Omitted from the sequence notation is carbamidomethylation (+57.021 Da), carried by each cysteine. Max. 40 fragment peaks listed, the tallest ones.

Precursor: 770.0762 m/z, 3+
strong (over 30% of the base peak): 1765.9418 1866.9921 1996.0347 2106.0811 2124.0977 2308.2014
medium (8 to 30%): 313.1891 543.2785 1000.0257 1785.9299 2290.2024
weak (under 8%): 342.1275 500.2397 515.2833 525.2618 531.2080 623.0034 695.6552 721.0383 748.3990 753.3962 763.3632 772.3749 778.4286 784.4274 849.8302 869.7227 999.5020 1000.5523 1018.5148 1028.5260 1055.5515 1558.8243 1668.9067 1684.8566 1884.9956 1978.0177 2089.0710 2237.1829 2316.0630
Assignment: ALQETPTSVLLHHQIGLCYK
Probability: 0.99
Mods: only the fixed ones
Error: +1.0 ppm
Explained intensity: 79%
Bond coverage: 10 of 19
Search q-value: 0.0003
From protein: Antiviral innate immune response effector IFIT1 (IFIT1, P09914)
Protein positions: 277-296
Precursor neutral mass: 2307.207 Da
Residues whose order the peaks leave open: P6-T7, S8-H12, H13-Q14, G16-C18, Y19-K20
What each peak is:
313.1891	b3
515.2833	a5
525.2618	b5-H2O
543.2785	b5
753.3962	y6
784.4274	y13(2+)
1000.0257	b18(2+)
1018.5148	y8
1668.9067	b15
1765.9418	y15
1866.9921	y16
1978.0177	y17-H2O
1996.0347	y17
2106.0811	y18-H2O
2124.0977	y18
2237.1829	y19
2308.2014	parent

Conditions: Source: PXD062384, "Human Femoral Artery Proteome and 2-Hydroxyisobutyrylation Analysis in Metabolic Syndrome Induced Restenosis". The sample material stems from Homo sapiens. The protease here was trypsin. Measurements were performed with timsTOF Pro as the instrument. Fragment m/z values are singly charged equivalents where a charge could be assigned, and as recorded otherwise.